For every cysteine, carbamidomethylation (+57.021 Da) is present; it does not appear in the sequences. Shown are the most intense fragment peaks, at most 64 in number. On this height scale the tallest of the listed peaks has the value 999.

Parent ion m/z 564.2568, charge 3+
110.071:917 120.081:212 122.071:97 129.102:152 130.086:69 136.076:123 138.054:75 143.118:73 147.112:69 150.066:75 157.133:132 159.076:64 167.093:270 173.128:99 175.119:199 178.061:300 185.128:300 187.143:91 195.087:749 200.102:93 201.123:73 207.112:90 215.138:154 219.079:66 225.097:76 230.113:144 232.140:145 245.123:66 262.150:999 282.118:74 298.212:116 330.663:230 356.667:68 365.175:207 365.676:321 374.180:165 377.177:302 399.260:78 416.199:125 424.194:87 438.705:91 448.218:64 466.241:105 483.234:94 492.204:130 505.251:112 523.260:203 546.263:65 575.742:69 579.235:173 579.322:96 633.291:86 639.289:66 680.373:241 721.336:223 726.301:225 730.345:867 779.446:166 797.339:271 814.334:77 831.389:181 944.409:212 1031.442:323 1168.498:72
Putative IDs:
  GHSAAVHSFAFSN(deam)DSR | 99%
Modified residues: deamidation on N13 | Calculated mass: 1689.7495 Da | Share of listed intensity explained: 56% | Bond coverage: 13 of 15 | Stretches of unproven order: G1-H2
What each peak is: 262.15 (y2); 110.07 (H immonium); 195.09 (b2); 1031.44 (y9); 377.18 (y3); 797.34 (y7); 167.09 (a2); 330.66 (b7(2+)); 726.30 (y6); 120.08 (F immonium); 944.41 (y8); 365.18 (b8-H2O(2+)); 523.26 (b6); 175.12 (y1); 579.24 (y5); 374.18 (b8(2+)); 230.11 (internal SAA); 492.20 (y4); 505.25 (b6-H2O); 483.23 (b10(2+)); 438.71 (b9-H2O(2+)); 424.19 (b5); 225.10 (internal HS); 282.12 (b3); 1168.50 (y10); 575.74 (y10-H2O(2+)); 245.12 (y2-NH3); 159.08 (internal SA)

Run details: The sample is from Homo sapiens. Proteolytic enzyme: trypsin. Fragmentation technique: HCD.